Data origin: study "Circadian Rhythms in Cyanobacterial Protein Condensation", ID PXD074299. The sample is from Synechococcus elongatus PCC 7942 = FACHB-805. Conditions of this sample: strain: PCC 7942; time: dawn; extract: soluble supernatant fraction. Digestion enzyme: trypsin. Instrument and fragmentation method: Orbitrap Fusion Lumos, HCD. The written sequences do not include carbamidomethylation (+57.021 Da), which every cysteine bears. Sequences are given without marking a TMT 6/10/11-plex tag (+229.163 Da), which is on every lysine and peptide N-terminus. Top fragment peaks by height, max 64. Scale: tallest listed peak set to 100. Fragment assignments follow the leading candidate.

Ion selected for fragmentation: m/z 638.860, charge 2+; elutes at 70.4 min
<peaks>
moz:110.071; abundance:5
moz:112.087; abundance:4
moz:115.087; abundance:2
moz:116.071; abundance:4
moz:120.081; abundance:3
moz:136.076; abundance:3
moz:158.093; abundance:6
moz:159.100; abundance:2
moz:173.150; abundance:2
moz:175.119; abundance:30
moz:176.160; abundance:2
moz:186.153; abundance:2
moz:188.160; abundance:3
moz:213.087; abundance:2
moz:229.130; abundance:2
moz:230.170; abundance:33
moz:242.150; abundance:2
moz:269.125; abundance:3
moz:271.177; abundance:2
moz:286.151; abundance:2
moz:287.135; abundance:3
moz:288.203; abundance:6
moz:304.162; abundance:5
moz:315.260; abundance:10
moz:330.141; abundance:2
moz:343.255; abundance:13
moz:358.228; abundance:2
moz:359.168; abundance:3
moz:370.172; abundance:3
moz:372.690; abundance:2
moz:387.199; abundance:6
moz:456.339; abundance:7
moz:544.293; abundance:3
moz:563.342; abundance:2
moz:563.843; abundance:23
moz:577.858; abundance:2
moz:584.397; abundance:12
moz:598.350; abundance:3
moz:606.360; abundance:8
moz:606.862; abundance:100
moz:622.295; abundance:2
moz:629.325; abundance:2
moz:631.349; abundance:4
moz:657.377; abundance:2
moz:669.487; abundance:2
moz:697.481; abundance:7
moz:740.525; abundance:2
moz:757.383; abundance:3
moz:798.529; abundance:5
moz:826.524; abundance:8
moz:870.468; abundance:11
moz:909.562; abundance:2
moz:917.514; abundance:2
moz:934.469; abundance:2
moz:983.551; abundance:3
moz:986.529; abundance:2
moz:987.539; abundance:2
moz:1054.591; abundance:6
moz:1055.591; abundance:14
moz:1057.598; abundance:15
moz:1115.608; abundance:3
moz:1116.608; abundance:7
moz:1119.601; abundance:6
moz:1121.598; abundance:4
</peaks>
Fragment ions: parent-CH4SO²⁺ = 606.862; whole tag = 230.170; y1 = 175.119; b1 = 343.255; b3 = 584.397; y7-CH4SO = 870.468; a1 = 315.260; b5 = 826.524; b2 = 456.339; b4 = 697.481; y3-CH4SO = 387.199; y1-NH3 = 158.093; a5 = 798.529; y2 = 304.162; R-NH3 immonium = 112.087; y6-CH4SO = 757.383; y2-NH3 = 287.135; a4 = 669.487; b6-CH4SO = 909.562; y7 = 934.469; y2-H2O = 286.151; y5-CH4SO = 629.325
Matches:
- ILQLEM[+15.9949]ER	near certain, 99%
Modified residues: oxidation on M6
Chemical formula: C52[13C]4H98N13[15N]O17S
Bond coverage: 7 of 7
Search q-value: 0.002
Neutral mass: 1275.705 Da
Residues whose order the peaks leave open: none